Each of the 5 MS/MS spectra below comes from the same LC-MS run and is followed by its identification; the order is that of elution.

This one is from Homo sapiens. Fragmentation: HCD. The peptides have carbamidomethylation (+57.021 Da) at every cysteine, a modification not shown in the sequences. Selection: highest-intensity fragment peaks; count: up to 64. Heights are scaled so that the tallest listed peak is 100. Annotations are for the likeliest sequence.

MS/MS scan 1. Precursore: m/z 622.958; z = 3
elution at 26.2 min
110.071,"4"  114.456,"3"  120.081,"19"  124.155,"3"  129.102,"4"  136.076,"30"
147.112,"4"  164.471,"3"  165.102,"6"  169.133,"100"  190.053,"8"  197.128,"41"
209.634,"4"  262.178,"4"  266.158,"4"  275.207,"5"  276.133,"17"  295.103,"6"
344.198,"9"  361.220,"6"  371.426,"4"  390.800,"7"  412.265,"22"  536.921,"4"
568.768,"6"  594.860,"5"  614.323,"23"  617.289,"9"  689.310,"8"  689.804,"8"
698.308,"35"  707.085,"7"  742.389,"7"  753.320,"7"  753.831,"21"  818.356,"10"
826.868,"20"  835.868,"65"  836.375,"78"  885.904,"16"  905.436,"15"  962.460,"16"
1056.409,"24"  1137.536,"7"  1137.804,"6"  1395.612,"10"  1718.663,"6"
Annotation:
mz,ion
147.112,y1 +K
275.207,y2 +K
412.265,y3 +H
614.323,y5 +SD
742.389,y6 +Q
905.436,y7 +Y
962.460,y8 +G
568.768,y10(2+) +SS
1395.612,y13 +GSD
698.308,y13(2+)
835.868,y15(2+) +FQ
197.128,b2 +PV
344.198,b3 +F
818.356,b8
129.102,y1-18
689.310,y13-18(2+)
689.804,y13-17(2+)
753.320,y14-18(2+)
753.831,y14-17(2+)
826.868,y15-18(2+)
169.133,a2
617.289,precursor-17(3+)
266.158,int(HK)
276.133,int(FQ)
110.071,immonium H
120.081,immonium F
136.076,immonium Y
836.375,y15(2+) 13C
Best hit: PVFQGSDSSGYQSDHKK (0.99)
PTMs: none; Monoisotopic mass: 1865.8544 Da; Residues whose order the peaks leave open: P1-V2, G5-D7, S13-D14

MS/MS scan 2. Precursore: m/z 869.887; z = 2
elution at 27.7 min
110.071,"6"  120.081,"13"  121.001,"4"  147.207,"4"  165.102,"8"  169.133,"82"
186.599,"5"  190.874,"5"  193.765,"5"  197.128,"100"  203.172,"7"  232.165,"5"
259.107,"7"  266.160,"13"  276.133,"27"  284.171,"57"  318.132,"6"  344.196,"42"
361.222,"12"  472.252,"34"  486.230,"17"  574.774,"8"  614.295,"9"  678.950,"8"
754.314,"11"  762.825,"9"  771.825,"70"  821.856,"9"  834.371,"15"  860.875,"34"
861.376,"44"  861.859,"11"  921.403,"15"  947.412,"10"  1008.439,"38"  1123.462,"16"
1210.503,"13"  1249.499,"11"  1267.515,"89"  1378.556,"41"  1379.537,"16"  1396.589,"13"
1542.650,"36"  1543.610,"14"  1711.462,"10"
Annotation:
mz,ion
284.171,y2 +HK
486.230,y4 +SD
834.371,y7 +GYQ
921.403,y8 +S
1008.439,y9 +S
1123.462,y10 +D
1210.503,y11 +S
1267.515,y12 +G
1542.650,y14 +FQ
771.825,y14(2+)
197.128,b2 +PV
344.196,b3 +F
472.252,b4 +Q
266.160,y2-18
1249.499,y12-18
1378.556,y13-17
762.825,y14-18(2+)
169.133,a2
860.875,precursor-18(2+)
861.376,precursor-17(2+)
276.133,int(FQ)
110.071,immonium H
120.081,immonium F
Best hit: PVFQGSDSSGYQSDHK (0.99)
PTMs: none; Monoisotopic mass: 1737.7594 Da; Residues whose order the peaks leave open: P1-V2, G10-Q12, S13-D14, H15-K16

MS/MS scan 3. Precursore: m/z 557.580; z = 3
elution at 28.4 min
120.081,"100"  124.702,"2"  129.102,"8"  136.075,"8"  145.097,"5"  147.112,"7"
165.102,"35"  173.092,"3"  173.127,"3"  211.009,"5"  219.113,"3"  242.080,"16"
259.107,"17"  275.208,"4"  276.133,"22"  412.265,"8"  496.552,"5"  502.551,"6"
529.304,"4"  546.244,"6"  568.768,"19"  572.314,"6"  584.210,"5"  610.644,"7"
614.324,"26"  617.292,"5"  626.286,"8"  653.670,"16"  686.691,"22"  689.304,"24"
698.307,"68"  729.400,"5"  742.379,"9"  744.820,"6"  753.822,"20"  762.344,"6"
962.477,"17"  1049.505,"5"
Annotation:
mz,ion
147.112,y1 +K
275.208,y2 +K
412.265,y3 +H
614.324,y5 +SD
742.379,y6 +Q
962.477,y8 +GY
1049.505,y9 +S
568.768,y10(2+) +S
626.286,y11(2+) +D
698.307,y13(2+) +GS
762.344,y14(2+) +Q
276.133,b2 +FQ
129.102,y1-18
689.304,y13-18(2+)
259.107,b2-17
753.822,b14-18(2+)
120.081,immonium F
136.075,immonium Y
Best hit: FQGSDSSGYQSDHKK (0.90)
PTMs: none; Monoisotopic mass: 1669.7332 Da; Residues whose order the peaks leave open: G3-S4, G8-Y9, S11-D12

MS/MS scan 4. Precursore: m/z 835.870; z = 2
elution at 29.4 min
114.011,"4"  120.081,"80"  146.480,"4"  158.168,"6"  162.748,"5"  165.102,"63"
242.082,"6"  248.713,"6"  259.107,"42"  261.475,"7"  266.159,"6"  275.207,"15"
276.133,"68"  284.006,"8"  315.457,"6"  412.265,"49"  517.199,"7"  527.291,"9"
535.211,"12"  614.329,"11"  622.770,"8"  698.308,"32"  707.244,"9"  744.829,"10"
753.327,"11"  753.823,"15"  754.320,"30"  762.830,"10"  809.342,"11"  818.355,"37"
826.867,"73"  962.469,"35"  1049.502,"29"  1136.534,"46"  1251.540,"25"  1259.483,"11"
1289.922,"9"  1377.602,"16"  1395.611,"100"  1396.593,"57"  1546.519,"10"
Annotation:
mz,ion
275.207,y2 +KK
412.265,y3 +H
527.291,y4 +D
614.329,y5 +S
962.469,y8 +GYQ
1049.502,y9 +S
1136.534,y10 +S
1251.540,y11 +D
1395.611,y13 +GS
698.308,y13(2+)
276.133,b2 +FQ
535.211,b5 +GSD
1259.483,b12
762.830,b14(2+) +HK
1377.602,y13-18
753.327,y14-18(2+)
259.107,b2-17
517.199,b5-18
753.823,b14-18(2+)
754.320,b14-17(2+)
826.867,precursor-18(2+)
266.159,int(HK)
120.081,immonium F
Best hit: FQGSDSSGYQSDHKK (0.99)
PTMs: none; Monoisotopic mass: 1669.7332 Da; Residues whose order the peaks leave open: F1-Q2, G3-S4, G8-Q10

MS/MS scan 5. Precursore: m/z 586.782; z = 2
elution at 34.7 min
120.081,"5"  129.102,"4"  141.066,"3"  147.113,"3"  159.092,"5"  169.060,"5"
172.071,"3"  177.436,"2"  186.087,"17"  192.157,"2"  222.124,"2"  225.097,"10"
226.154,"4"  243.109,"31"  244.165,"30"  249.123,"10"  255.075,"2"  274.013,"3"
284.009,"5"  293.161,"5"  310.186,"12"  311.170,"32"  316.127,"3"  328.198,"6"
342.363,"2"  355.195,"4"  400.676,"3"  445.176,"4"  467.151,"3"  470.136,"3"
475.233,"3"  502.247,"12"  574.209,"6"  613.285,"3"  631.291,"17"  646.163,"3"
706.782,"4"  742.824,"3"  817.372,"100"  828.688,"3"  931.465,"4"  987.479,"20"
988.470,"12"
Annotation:
mz,ion
147.113,y1 +K
244.165,y2 +P
502.247,y4 +EE
631.291,y5 +E
817.372,y6 +W
987.479,y8 +GI
186.087,b2 +AN
243.109,b3 +G
129.102,y1-18
226.154,y2-18
355.195,y3-18
613.285,y5-18
400.676,y6-17(2+)
169.060,b2-17
225.097,b3-18
172.071,int(NG)
316.127,int(WE)
574.209,int(WEEE)
159.092,immonium W
Best hit: ANGIWEEEPK (0.99)
PTMs: none; Monoisotopic mass: 1171.5510 Da; Residues whose order the peaks leave open: A1-N2